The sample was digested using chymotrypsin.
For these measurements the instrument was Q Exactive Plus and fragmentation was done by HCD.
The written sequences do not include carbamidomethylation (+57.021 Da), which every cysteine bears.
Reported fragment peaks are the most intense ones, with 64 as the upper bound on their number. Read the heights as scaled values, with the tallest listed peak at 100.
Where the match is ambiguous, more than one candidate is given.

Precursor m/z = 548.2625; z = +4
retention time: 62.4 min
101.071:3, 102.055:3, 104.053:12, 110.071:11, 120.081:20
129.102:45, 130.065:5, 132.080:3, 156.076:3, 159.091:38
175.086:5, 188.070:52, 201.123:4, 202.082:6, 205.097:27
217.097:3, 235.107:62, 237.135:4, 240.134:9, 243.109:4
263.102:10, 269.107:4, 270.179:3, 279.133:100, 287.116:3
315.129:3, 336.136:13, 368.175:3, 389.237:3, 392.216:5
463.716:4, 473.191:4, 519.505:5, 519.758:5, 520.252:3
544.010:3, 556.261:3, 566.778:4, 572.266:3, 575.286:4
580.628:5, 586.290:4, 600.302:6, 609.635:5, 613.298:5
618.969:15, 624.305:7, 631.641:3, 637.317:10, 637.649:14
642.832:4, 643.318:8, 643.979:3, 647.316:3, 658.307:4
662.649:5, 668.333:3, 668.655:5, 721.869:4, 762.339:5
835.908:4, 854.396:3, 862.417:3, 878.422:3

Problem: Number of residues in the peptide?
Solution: Number of residues: 17.

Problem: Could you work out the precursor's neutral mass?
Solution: 2189.021 Da, the result of (m/z minus 1.00728) times 4.

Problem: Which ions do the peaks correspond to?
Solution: 205.097 -> y1 | 336.136 -> y2 | 473.191 -> y3 | 572.266 -> y4 | 658.307 -> y10 2+ | 835.908 -> y13 2+ | 600.302 -> y14 3+ | 643.318 -> y15 3+ | 519.505 -> y16 4+ | 263.102 -> b2 | 762.339 -> b6 | 566.778 -> b9 2+ | 624.305 -> b10 2+ | 618.969 -> b15 3+ | 662.649 -> b16 3+ | 463.716 -> y7-NH3 2+ | 235.107 -> a2 | 544.010 -> p-NH3 4+ | 237.135 -> int VH | 243.109 -> int NQ | 269.107 -> int HM | 368.175 -> int VHM | 101.071 -> imm Q | 102.055 -> imm E | 104.053 -> imm M | 110.071 -> imm H | 120.081 -> imm F | 159.091 -> imm W | 519.758 -> y16 4+ 13C

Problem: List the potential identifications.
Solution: DFEKNQLKEDQDKVHMW
Probability: 99%
Close rivals: n/a